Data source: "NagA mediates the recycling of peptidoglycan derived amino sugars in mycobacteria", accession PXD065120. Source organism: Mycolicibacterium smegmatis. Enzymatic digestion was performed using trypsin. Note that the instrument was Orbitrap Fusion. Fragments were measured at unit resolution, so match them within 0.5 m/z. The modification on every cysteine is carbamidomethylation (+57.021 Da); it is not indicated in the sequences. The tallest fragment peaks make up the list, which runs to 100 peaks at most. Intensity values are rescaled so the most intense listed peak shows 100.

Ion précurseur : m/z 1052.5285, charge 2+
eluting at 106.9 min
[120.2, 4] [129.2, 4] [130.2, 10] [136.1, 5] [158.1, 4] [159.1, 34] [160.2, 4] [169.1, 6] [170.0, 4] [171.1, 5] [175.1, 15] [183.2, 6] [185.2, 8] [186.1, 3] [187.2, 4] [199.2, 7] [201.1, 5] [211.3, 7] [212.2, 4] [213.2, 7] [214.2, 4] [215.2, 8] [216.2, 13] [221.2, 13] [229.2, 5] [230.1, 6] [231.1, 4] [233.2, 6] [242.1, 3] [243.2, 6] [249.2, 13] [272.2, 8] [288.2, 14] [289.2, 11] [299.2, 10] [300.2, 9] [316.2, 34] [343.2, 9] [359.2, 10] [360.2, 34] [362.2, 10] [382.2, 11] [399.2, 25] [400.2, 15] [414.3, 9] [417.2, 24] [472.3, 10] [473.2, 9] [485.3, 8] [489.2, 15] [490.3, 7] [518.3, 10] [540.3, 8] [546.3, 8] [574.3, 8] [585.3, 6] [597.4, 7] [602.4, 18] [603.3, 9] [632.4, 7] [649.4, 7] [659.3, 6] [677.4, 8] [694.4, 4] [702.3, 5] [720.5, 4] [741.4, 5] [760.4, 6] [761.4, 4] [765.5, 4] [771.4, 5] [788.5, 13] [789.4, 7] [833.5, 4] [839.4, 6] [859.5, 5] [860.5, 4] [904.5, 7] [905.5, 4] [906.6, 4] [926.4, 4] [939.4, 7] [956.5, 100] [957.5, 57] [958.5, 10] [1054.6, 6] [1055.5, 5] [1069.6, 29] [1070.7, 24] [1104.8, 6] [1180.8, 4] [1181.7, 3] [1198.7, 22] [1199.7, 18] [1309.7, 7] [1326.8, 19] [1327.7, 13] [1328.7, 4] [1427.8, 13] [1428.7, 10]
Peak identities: 120.2 imm F, 158.1 y1-NH3, 175.1 y1, 272.2 y2-NH3, 288.2 a2, 289.2 y2, 299.2 b2-NH3, 316.2 b2, 343.2 y3-NH3, 360.2 y3, 399.2 b3-H2O, 417.2 b3, 472.3 y4-NH3, 489.2 y4, 546.3 b4-H2O, 585.3 y5-NH3, 602.4 y5, 603.3 y5 M+1, 649.4 a5, 659.3 b5-H2O, 677.4 b5, 760.4 b6-H2O, 771.4 y6-NH3, 788.5 y6, 789.4 y6 M+1, 859.5 y7, 939.4 y8-NH3, 956.5 y8, 957.5 y8 M+1, 1069.6 y9, 1070.7 y9 M+1, 1198.7 y10, 1199.7 y10 M+1, 1309.7 y11-NH3, 1326.8 y11, 1327.7 y11 M+1, 1427.8 y12, 1428.7 y12 M+1
Call: WETFLTQELPAWLEANR
Estimated probability: 99%
Molecular formula: C98H142N24O28
Monoisotopic mass: 2103.0425 Da
Mass error: -0.0 ppm
Explained intensity: 60%
Backbone bonds with an ion: 14 of 16
Residues whose order the peaks leave open: W1-E2, F4-L5